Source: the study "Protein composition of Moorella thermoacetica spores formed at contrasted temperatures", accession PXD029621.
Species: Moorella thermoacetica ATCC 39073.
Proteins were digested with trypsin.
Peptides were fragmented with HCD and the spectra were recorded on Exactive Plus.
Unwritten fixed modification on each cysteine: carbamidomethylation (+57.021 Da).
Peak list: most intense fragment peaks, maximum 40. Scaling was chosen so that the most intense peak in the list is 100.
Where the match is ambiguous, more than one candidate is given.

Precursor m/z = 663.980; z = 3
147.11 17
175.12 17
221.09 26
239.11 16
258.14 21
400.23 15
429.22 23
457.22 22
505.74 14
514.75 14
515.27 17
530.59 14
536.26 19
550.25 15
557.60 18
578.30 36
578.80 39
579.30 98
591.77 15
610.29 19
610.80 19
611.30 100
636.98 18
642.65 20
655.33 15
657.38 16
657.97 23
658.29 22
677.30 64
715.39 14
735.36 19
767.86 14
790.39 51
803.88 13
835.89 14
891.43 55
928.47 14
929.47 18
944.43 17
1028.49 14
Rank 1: YGVHGM(ox)TVTHTLGCGQQK (confidence 90%)
Elemental formula: C83H132N26O27S2 | Calculated monoisotopic mass: 1988.9197 Da | Explained intensity: 45% | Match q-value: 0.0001 | Precursor neutral mass: 1988.918 Da | Order taken from the database: Y1-G2, G5-T9, G13-Q17
Peak assignments:
677.30 → y6
891.43 → y8
790.39 → y7
221.09 → b2
429.22 → a4
657.97 → parent-18^3
457.22 → b4
258.14 → y2-17
642.65 → parent-64^3
557.60 → y15^3
147.11 → y1
944.43 → b9-18
591.77 → b11-18^2
550.25 → b10^2
505.74 → y9-18^2
514.75 → y9^2
1028.49 → y9
835.89 → y15^2
803.88 → y15-64^2